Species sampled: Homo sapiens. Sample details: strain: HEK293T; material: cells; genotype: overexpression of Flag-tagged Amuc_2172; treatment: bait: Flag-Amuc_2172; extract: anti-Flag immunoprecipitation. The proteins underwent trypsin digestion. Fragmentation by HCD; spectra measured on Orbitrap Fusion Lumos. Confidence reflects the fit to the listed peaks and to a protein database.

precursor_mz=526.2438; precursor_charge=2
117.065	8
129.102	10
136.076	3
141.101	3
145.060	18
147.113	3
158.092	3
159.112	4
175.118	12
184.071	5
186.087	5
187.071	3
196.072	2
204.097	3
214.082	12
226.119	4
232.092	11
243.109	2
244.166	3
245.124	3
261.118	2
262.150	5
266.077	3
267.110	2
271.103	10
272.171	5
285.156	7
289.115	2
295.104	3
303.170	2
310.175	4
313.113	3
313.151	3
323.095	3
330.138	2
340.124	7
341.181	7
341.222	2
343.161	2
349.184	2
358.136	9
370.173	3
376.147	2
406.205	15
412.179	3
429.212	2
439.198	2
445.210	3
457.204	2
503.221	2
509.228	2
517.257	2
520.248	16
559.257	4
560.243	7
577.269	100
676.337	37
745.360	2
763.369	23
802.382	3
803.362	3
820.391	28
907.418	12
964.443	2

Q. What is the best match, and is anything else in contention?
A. SGSGSVGNGSSR
Probability: 0.99

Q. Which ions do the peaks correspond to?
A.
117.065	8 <a2>
129.102	10 <unassigned>
136.076	3 <unassigned>
141.101	3 <unassigned>
145.060	18 <b2>
147.113	3 <unassigned>
158.092	3 <y1-NH3>
159.112	4 <unassigned>
175.118	12 <y1>
184.071	5 <unassigned>
186.087	5 <unassigned>
187.071	3 <unassigned>
196.072	2 <unassigned>
204.097	3 <a3>
214.082	12 <b3-H2O>
226.119	4 <unassigned>
232.092	11 <b3>
243.109	2 <unassigned>
244.166	3 <unassigned>
245.124	3 <y2-NH3>
261.118	2 <a4>
262.150	5 <y2>
266.077	3 <unassigned>
267.110	2 <unassigned>
271.103	10 <b4-H2O>
272.171	5 <unassigned>
285.156	7 <unassigned>
289.115	2 <b4>
295.104	3 <unassigned>
303.170	2 <unassigned>
310.175	4 <unassigned>
313.113	3 <unassigned>
313.151	3 <unassigned>
323.095	3 <unassigned>
330.138	2 <unassigned>
340.124	7 <unassigned>
341.181	7 <unassigned>
341.222	2 <unassigned>
343.161	2 <unassigned>
349.184	2 <y3>
358.136	9 <b5-H2O>
370.173	3 <unassigned>
376.147	2 <b5>
406.205	15 <y4>
412.179	3 <unassigned>
429.212	2 <unassigned>
439.198	2 <unassigned>
445.210	3 <y10-H2O^2>
457.204	2 <b6-H2O>
503.221	2 <y5-NH3>
509.228	2 <unassigned>
517.257	2 <unassigned>
520.248	16 <y5>
559.257	4 <y6-H2O>
560.243	7 <y6-NH3>
577.269	100 <y6>
676.337	37 <y7>
745.360	2 <y8-H2O>
763.369	23 <y8>
802.382	3 <y9-H2O>
803.362	3 <y9-NH3>
820.391	28 <y9>
907.418	12 <y10>
964.443	2 <y11>

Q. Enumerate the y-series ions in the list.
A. y1, y2, y3, y4, y5, y6, y7, y8, y9, y10 and y11.

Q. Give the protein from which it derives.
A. Bcl-2-associated transcription factor 1 (BCLAF1, Q9NYF8), residues 272 to 283.